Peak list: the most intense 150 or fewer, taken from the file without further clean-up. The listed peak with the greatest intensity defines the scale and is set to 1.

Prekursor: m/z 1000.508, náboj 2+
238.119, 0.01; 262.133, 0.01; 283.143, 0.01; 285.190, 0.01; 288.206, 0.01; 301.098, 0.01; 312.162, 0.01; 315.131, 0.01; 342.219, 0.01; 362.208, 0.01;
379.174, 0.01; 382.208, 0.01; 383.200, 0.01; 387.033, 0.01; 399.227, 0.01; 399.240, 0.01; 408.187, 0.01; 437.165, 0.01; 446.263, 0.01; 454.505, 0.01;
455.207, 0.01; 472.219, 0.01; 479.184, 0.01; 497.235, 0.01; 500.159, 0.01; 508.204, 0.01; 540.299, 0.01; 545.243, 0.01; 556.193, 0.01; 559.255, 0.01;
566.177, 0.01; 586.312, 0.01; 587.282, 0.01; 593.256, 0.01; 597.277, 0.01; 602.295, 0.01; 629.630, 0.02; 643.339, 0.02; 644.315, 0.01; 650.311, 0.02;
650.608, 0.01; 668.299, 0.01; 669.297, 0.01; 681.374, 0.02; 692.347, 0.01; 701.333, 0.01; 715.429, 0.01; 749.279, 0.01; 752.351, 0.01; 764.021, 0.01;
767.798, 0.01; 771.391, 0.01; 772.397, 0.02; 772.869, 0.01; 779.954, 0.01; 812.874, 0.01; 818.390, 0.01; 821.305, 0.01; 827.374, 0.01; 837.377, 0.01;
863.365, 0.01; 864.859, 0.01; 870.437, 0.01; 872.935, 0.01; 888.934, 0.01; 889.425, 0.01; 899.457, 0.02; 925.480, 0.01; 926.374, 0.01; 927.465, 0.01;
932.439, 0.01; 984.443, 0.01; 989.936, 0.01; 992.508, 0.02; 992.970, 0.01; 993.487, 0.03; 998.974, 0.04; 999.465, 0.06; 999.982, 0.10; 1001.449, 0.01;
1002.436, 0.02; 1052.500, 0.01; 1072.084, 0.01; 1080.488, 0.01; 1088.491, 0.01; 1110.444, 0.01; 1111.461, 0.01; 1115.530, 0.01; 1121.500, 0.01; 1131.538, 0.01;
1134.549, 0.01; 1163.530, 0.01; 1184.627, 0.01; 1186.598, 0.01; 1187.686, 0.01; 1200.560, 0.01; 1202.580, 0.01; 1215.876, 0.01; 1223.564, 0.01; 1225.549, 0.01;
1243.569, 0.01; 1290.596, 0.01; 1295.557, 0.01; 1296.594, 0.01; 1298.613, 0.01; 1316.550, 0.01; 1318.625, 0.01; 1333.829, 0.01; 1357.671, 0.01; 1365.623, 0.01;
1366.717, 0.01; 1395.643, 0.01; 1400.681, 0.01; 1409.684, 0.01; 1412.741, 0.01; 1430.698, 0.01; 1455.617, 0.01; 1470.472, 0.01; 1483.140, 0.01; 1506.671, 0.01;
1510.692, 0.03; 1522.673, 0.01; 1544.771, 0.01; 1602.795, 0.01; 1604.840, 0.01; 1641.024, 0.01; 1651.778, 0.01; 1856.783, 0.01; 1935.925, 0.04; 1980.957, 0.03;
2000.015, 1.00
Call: KVGNPFELDTQQGPQVDK [toss-up, 60%]; alternatively none of these [toss-up, 40%]
Neutral mass: 1999.001 Da
Annotation:
586.312 y(5)
643.339 y(6)
771.391 y(7)
899.457 y(8)
1115.530 y(10)
285.190 b(3)
399.240 b(4)
772.397 b(7)
1357.671 b(12)
927.465 b(17)^2
382.208 b(4)-NH3
2000.015 precursor

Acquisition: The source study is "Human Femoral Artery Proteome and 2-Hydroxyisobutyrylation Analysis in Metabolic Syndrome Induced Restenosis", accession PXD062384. Taxon: Homo sapiens. Protease: trypsin. The mass spectrometer used for acquisition was timsTOF Pro. Multiply charged fragments may be listed at their singly charged m/z, since the data were charge-deconvoluted.